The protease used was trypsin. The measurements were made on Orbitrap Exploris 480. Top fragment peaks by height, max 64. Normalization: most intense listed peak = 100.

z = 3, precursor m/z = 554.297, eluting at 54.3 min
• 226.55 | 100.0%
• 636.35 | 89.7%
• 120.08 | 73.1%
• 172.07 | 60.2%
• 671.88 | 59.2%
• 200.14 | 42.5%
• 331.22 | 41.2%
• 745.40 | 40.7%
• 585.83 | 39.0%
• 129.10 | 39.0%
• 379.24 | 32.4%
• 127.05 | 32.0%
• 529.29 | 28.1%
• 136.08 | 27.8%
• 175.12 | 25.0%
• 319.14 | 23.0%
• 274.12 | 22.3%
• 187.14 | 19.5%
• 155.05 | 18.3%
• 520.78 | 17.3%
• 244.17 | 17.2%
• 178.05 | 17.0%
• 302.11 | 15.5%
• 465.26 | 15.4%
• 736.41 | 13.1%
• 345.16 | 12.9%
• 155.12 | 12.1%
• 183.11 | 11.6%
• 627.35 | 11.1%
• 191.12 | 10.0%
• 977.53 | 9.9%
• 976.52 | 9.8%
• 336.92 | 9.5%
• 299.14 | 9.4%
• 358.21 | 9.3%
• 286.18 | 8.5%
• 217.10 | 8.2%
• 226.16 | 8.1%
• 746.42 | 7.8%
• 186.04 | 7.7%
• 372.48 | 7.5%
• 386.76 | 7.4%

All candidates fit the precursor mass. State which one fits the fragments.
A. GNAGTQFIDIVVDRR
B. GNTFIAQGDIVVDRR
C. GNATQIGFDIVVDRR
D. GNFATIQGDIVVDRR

The answer is D. Counting the matched b and y ions gives 5 for A, 7 for B, 5 for C and 11 for D.

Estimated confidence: 0.99
What each peak is: 175.12 [y1], 331.22 [y2], 379.24 [y6^2], 465.26 [y8^2], 529.29 [y9^2], 585.83 [y10^2], 636.35 [y11^2], 671.88 [y12^2], 745.40 [y13^2], 172.07 [b2], 319.14 [b3], 520.78 [y9-NH3^2], 736.41 [y13-H2O^2], 155.05 [b2-NH3], 302.11 [b3-NH3], 120.08 [Imm-F]